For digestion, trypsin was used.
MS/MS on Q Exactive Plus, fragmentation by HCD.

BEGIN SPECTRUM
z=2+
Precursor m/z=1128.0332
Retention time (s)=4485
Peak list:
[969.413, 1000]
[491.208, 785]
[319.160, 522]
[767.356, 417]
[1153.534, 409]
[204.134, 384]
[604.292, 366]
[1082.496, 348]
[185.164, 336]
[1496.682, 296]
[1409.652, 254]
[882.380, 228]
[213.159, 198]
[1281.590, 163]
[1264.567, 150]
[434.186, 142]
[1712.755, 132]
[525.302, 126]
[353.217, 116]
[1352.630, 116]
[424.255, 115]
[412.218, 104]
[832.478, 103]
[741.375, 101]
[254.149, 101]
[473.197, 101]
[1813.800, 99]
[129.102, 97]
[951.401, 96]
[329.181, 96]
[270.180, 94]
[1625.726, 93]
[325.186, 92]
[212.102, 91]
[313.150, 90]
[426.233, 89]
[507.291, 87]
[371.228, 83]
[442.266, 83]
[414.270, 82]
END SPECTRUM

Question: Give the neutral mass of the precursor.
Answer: Mass (neutral) 2254.052 Da, computed as (m/z − 1.00728) × 2.

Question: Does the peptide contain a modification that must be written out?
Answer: Reportable modification: yes; deamidation on N21.

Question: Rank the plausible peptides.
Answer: VIGTATSESGAQAISDYLGDN[+0.9840]GK
How sure: very high, 99%
Also possible: n/a

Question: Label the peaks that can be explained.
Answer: y1-H2O 129.102, a2 185.164, y2 204.134, b2 213.159, b3 270.180, y3 319.160, b4-H2O 353.217, b4 371.228, a5 414.270, b5-H2O 424.255, y4 434.186, b5 442.266, y5-H2O 473.197, y5 491.208, b6-H2O 525.302, y6 604.292, b8-H2O 741.375, y7 767.356, y8 882.380, y9-H2O 951.401, y9 969.413, y10 1082.496, y11 1153.534, y12-NH3 1264.567, y12 1281.590, y13 1352.630, y14 1409.652, y15 1496.682, y16 1625.726, y17 1712.755, y18 1813.800